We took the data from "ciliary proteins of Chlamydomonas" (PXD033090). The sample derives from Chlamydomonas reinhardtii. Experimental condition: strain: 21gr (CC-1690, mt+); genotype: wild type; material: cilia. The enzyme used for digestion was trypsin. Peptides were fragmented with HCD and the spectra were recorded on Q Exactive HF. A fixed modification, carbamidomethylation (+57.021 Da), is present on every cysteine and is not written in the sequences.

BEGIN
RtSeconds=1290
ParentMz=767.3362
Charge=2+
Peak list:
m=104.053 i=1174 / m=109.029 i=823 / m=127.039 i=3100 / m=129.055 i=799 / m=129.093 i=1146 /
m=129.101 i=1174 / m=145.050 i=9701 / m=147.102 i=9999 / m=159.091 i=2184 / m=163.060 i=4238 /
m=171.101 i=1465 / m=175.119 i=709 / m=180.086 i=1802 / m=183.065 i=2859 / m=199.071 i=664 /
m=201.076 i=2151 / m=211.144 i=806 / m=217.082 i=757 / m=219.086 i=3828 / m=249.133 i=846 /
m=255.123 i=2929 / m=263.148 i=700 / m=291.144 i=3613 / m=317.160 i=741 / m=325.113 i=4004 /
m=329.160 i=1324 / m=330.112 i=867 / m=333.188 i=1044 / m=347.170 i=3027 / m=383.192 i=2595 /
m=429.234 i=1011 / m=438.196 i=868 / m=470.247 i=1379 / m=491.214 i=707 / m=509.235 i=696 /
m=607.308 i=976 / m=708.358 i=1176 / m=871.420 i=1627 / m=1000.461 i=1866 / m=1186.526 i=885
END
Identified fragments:
immonium M	104.053
immonium W	159.091
y1	175.119
b2-H2O	199.071
b2	217.082
b3-H2O	330.112
y3	333.188
y4	470.247
y5	607.308
y6	708.358
y7	871.420
y8	1000.461
y9	1186.526
Matches: {"ESMWEYTHHTGR": "almost certain, 99%"}
PTMs: none
Formula: C66H92N20O21S
Calculated monoisotopic mass: 1532.6467 Da
Mass error: +7.3 ppm
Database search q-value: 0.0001
Organism: Chlamydomonas reinhardtii
Neutral mass: 1532.658 Da